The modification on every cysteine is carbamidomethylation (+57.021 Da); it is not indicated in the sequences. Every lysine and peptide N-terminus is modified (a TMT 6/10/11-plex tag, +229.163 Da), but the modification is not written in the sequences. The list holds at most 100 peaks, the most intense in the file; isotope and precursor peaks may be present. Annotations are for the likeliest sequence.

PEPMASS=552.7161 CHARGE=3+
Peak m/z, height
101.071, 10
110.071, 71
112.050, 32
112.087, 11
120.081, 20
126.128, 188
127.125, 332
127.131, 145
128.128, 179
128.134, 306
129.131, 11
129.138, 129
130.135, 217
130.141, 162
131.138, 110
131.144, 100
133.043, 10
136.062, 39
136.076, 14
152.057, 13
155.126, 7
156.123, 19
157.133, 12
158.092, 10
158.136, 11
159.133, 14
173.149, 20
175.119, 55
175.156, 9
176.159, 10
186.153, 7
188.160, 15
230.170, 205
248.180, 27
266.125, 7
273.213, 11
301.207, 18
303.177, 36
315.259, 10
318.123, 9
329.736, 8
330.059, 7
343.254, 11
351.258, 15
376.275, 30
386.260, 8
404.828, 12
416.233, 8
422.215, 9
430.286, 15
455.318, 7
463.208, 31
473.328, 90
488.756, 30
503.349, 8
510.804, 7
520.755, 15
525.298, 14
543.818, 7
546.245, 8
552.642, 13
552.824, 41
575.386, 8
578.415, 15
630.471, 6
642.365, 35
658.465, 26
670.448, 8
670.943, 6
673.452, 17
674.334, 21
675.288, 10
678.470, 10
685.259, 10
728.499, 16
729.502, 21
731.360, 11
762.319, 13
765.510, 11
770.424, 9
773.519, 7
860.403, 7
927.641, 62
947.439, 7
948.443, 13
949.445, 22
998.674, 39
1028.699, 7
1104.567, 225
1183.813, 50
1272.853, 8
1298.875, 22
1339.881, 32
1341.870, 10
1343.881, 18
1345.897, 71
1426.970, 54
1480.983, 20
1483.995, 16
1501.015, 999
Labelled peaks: 376.28 -> y1 +K, 473.33 -> y2 +P, 927.64 -> y4 +PK, 998.67 -> y5 +A, 678.47 -> y6++ +K, 301.21 -> b1 +A, 658.47 -> b2 +K, 329.74 -> b2++, 729.50 -> b3 +A, 1183.81 -> b5 +PK, 455.32 -> y2-H2O, 273.21 -> a1, 630.47 -> a2, 230.17 -> cleaved tag, 126.13 -> tag reporter, 127.13 -> tag reporter, 127.13 -> tag reporter, 128.13 -> tag reporter, 128.13 -> tag reporter, 129.13 -> tag reporter, 129.14 -> tag reporter, 130.14 -> tag reporter, 130.14 -> tag reporter, 131.14 -> tag reporter, 131.14 -> tag reporter
What it could be: {"AKAPKPK": "good"}
Modifications: only the fixed ones | Calculated mass: 1655.1269 Da | Mass error: -0.3 ppm | Backbone bonds with an ion: 5 of 6 | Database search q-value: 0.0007 | Neutral mass: 1655.126 Da

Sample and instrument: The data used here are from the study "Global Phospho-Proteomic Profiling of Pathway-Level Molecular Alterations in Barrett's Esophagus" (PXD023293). Material from Homo sapiens was analysed. Sample details: material: esophageal biopsy; multiplexed: Barrett's esophagus, paired adjacent normal and non-Barrett's control biopsies. Enzyme: trypsin. Spectra from Q Exactive HF-X. Charge deconvolution was applied to those fragments whose charge was readable.